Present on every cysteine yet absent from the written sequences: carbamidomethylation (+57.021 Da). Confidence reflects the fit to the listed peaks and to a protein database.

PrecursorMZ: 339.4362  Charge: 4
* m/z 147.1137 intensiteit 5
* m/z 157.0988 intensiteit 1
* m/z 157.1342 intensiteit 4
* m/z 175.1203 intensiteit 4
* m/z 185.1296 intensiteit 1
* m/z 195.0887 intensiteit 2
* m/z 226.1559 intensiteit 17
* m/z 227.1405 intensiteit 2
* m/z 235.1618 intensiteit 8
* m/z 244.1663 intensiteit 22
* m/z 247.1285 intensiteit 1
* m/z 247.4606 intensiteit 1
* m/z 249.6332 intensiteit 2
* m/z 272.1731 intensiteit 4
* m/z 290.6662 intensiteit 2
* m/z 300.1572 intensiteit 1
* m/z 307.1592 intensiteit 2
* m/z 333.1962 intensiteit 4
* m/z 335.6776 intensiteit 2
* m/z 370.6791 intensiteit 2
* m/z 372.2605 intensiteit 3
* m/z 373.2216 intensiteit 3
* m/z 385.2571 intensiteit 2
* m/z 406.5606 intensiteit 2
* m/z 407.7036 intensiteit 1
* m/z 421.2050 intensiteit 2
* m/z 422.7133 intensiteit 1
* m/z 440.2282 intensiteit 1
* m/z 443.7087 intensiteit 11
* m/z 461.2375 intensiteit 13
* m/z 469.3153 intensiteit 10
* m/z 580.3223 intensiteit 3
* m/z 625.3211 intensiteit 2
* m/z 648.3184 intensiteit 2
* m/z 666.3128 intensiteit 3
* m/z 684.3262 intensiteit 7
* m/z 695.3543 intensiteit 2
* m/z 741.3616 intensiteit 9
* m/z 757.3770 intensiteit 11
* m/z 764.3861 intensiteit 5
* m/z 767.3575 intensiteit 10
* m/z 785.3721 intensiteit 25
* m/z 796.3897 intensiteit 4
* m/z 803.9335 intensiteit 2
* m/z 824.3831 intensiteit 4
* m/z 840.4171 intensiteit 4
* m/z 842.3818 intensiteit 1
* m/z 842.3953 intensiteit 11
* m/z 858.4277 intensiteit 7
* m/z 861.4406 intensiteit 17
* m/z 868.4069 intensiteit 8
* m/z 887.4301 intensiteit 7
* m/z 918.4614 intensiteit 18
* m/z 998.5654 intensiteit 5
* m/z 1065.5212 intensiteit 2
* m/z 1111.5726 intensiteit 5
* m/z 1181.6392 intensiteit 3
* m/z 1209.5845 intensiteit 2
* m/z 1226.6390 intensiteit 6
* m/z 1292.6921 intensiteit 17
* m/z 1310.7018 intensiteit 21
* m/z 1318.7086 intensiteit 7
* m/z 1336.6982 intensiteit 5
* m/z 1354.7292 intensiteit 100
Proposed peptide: HGFREGTTPKPK [confident, 99%]
Modifications: none | Formula: C60H95N19O17 | Calculated monoisotopic mass: 1353.7153 Da | Intensity explained: 54% | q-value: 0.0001 | From protein: Large ribosomal subunit protein eL37 (RPL37, P61927) | Residues: 76-87 | Precursor neutral mass: 1353.716 Da | Order not fixed by the main ion series: F3-R4, E5-G6
Peak labels:
* 147.1137 = y1
* 244.1663 = y2
* 372.2605 = y3
* 469.3153 = y4
* 235.1618 = y4^2+
* 406.5606 = y11^3+
* 195.0887 = b2
* 249.6332 = b4^2+
* 684.3262 = b6
* 785.3721 = b7
* 443.7087 = b8^2+
* 1111.5726 = b10
* 226.1559 = y2-H2O
* 227.1405 = y2-NH3
* 666.3128 = b6-H2O
* 767.3575 = b7-H2O
* 868.4069 = b8-H2O
* 757.3770 = a7
* 1354.7292 = prec
* 300.1572 = int. TTP

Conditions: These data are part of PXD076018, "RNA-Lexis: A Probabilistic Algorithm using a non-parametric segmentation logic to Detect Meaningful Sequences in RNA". The biological source of the sample is Homo sapiens. Enzyme used for proteolysis: trypsin. Note that the instrument was Orbitrap Exploris 480. The software merged each recognised isotope cluster into one peak at charge 1.